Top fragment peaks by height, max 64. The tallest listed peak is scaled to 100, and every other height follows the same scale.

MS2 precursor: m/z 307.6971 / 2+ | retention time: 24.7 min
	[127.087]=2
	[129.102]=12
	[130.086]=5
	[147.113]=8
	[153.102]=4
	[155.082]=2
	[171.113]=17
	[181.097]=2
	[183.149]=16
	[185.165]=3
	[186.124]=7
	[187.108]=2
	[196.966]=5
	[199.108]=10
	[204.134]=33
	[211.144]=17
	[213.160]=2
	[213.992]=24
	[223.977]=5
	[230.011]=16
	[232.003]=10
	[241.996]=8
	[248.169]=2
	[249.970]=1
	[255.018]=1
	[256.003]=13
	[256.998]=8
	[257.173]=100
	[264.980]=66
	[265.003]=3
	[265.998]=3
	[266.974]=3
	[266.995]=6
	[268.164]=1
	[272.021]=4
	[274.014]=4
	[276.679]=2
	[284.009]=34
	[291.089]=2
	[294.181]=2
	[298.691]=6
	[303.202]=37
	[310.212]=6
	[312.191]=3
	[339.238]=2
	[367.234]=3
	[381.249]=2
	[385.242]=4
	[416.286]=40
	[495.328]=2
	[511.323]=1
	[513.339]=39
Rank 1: TPLVGK
Conf.: 99%
Could also be: none close
PTMs: none
Precursor error: -0.4 ppm
Share of listed intensity explained: 61%
Organism: Homo sapiens
Neutral mass: 613.380 Da
Annotation: {"147.113": "y1", "204.134": "y2", "303.202": "y3", "416.286": "y4", "513.339": "y5", "257.173": "y5 2+", "199.108": "b2", "312.191": "b3", "129.102": "y1-H2O", "130.086": "y1-NH3", "186.124": "y2-H2O", "187.108": "y2-NH3", "181.097": "b2-H2O", "294.181": "b3-H2O", "171.113": "a2", "298.691": "p-H2O 2+", "183.149": "PL-CO internal", "185.165": "LV-CO internal", "211.144": "PL internal", "213.160": "LV internal", "310.212": "PLV internal", "367.234": "PLVG internal"}

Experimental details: The sample analysed here came from Homo sapiens. Digestion was done with trypsin. Ion dissociation was performed by HCD.